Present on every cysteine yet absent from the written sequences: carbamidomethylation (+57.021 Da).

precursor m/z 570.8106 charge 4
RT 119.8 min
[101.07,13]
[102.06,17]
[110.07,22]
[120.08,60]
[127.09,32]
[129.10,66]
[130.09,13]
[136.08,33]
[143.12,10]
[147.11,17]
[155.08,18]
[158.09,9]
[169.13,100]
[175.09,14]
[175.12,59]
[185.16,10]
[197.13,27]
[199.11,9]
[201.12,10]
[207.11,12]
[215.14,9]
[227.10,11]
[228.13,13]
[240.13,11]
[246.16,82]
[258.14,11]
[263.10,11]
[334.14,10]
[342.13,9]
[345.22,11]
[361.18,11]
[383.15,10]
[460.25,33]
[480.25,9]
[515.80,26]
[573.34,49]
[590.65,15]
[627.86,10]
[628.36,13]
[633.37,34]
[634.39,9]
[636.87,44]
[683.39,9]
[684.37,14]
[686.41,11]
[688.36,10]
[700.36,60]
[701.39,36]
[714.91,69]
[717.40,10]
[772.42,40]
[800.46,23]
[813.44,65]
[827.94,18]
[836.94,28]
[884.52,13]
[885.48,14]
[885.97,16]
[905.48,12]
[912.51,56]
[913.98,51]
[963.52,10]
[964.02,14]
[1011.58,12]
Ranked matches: {"SGLPVGPEN(+0.98)GVELSKEELIRR": "99%"}
Calculated mass: 2279.2121 Da; Mass error: +0.5 ppm; Intensity explained: 31%; Protein's organism: Homo sapiens; Measured neutral mass: 2279.213 Da; Residues the ladder does not order: S1-L3, G10-V11, E12-L13, S14-R20
Assignments: 714.91: y12++ | 175.12: y1 | 913.98: y16++ | 636.87: y10++ | 772.42: y13++ | 836.94: y14++ | 515.80: y8++ | 827.94: y14-H2O++ | 102.06: E immonium | 590.65: y15+++ | 964.02: y17++ 13C | 885.48: y15++ | 628.36: y10-NH3++ | 905.48: y16-NH3++ | 258.14: b3 | 240.13: b3-H2O | 963.52: y17++ | 627.86: y10-H2O++ | 342.13: internal PEN(+0.98) | 158.09: y1-NH3 | 480.25: internal PVGPE

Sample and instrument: The origin of the sample is Homo sapiens. Sample conditions: material: fibroblast cells; treatment: interleukin 1-beta; extract: nuclear protein fraction; method: data-dependent LC-MS/MS, Q Exactive, label-free. Protein cleavage by trypsin. The experiment used HCD for fragmentation.